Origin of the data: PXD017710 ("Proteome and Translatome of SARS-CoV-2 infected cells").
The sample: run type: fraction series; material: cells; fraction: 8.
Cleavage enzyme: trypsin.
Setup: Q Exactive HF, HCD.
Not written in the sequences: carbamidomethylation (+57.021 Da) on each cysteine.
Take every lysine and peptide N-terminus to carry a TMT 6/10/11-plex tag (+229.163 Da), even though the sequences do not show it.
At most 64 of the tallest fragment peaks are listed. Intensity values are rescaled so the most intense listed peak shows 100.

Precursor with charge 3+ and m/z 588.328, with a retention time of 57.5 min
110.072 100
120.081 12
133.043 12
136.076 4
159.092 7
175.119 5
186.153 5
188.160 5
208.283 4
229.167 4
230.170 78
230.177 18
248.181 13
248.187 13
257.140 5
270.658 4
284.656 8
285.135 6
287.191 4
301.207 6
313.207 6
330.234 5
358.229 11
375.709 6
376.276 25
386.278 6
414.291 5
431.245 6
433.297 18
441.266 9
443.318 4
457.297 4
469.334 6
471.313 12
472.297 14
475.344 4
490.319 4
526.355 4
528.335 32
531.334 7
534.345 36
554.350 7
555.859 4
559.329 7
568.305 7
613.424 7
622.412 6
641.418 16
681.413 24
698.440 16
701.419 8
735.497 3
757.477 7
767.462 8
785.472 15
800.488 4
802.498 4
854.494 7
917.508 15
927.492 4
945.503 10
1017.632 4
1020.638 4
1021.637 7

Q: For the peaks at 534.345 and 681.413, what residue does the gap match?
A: The difference is 147.068, which corresponds to phenylalanine (F), residue mass 147.068.

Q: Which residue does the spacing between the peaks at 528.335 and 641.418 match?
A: The gap equals 113.083 and corresponds to leucine or isoleucine (L/I), which has a residue mass of 113.084.

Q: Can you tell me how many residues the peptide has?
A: It has 13 residues.

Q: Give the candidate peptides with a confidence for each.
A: GALGLGSCHFTGK
Probability: 0.99

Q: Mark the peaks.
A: 110.072 imm(H) | 120.081 imm(F) | 133.043 imm(C(cam)) | 230.170 whole tag | 257.140 int. HF-CO | 285.135 int. HF | 287.191 b1 | 330.234 a2 | 358.229 b2 | 376.276 y1 | 433.297 y2 | 443.318 a3 | 471.313 b3 | 528.335 b4 | 534.345 y3 | 613.424 a5 | 641.418 b5 | 681.413 y4 | 698.440 b6 | 757.477 a7 | 767.462 b7-H2O | 785.472 b7 | 917.508 a8 | 927.492 b8-H2O | 945.503 b8

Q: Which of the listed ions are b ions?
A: b1, b2, b3, b4, b5, b6, b7 and b8.

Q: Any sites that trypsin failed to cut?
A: No site was missed.

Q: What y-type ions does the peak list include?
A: y1, y2, y3 and y4.

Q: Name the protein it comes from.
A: Polypeptide N-acetylgalactosaminyltransferase 6 (GALNT6, Q8NCL4), residues 559 to 571.